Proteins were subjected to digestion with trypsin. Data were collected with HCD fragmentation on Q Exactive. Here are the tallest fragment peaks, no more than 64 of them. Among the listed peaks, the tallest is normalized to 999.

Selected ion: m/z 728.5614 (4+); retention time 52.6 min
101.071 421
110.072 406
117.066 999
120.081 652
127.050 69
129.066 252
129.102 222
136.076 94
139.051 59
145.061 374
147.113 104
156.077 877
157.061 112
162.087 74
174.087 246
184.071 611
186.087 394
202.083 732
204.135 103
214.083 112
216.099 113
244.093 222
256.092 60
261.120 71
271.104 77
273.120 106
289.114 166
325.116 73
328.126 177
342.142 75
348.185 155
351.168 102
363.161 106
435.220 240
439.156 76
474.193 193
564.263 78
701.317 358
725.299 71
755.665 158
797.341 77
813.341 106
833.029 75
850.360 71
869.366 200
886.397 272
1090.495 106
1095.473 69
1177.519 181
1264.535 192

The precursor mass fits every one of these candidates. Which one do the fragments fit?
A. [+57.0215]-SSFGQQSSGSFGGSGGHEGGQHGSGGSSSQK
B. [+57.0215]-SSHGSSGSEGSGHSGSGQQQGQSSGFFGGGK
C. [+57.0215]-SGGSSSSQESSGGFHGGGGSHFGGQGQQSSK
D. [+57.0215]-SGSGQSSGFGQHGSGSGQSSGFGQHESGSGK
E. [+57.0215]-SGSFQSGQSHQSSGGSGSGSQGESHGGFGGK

Candidate D: [+57.0215]-SGSGQSSGFGQHGSGSGQSSGFGQHESGSGK.

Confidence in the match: fairly high
Matched peaks: 101.071: Imm-Q | 110.072: Imm-H | 117.066: a1 | 120.081: Imm-F | 129.102: y1-H2O | 145.061: b1 | 147.113: y1 | 174.087: a2 | 184.071: b2-H2O | 186.087: int(GQ) | 202.083: b2 | 204.135: y2 | 216.099: int(QS) | 261.120: a3 | 271.104: b3-H2O | 273.120: int(SGQ) | 289.114: b3 | 328.126: b4-H2O | 348.185: y4 | 351.168: y7++ | 435.220: y5 | 474.193: b5 | 564.263: y6 | 701.317: y7 | 797.341: y17++ | 813.341: y26+++ | 869.366: y19++ | 886.397: y9 | 1090.495: y11 | 1095.473: y23-NH3++ | 1177.519: y12 | 1264.535: y13